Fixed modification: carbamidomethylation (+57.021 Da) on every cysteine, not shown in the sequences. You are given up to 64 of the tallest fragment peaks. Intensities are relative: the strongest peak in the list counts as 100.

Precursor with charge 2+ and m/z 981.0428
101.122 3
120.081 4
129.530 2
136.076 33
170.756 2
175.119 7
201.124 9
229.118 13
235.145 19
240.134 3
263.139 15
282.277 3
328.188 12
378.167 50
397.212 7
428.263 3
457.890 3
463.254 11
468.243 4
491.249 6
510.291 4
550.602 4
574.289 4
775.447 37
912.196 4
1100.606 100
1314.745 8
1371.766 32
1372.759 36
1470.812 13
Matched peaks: {"y(1) +R": 175.119, "y(4) +GPV": 428.263, "y(7) +AIY": 775.447, "y(10) +PLD": 1100.606, "y(12) +TI": 1314.745, "y(13) +G": 1371.766, "b(2) +YV": 263.139, "b(3) +D": 378.167, "b(4) +I": 491.249, "a(2)": 235.145, "a(4)": 463.254, "internal-DI-CO": 201.124, "internal-DI": 229.118, "internal-VDI": 328.188, "internal-PLDA": 397.212, "internal-PLDAI": 510.291, "Imm-Y": 136.076, "y(13) isotope": 1372.759}
Sequence: YVDIVGTIPLDAIYGPVR (prob. 99%)
Formula: C92H145N21O26; Monoisotopic mass: 1960.0670 Da; Precursor mass error: +2.1 ppm; Intensity explained: 89%; Bonds covered: 9 of 17; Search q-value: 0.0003; Source protein: DNA-directed RNA polymerase subunit alpha (rpoA, S6A255); Neutral mass: 1960.071 Da

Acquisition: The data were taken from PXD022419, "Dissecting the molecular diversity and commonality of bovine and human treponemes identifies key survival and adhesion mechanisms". Recorded for this sample: organism: Treponema pedis; material: cell pellet. Digest: trypsin. Mass spectrometer: Q Exactive.